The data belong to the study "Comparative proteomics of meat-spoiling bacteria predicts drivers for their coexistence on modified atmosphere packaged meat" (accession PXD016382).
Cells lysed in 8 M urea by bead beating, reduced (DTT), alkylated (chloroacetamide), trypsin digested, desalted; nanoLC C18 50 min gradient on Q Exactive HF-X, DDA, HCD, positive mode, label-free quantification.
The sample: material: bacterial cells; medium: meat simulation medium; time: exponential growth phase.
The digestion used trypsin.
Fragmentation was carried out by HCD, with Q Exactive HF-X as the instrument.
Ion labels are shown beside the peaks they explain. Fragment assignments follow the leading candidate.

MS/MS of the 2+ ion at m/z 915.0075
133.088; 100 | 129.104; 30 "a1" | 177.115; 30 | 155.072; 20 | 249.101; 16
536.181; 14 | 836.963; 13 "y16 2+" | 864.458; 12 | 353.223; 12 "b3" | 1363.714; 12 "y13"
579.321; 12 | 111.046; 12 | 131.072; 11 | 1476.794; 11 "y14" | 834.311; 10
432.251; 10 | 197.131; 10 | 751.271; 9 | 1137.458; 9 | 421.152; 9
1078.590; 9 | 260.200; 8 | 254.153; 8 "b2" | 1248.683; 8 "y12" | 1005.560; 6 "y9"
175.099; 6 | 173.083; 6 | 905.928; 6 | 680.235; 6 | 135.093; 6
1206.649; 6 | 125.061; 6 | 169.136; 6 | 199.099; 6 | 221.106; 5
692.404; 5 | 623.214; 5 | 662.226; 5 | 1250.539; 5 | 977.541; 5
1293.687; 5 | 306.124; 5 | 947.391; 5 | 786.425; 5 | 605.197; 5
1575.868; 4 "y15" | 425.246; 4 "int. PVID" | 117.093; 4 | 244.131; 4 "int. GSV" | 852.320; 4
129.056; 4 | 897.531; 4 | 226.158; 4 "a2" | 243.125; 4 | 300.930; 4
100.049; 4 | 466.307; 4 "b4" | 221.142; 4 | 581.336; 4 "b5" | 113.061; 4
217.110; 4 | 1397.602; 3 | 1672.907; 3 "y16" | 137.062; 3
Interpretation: (cam)-VPVIDGSVTELTATLEK
Confidence: 40%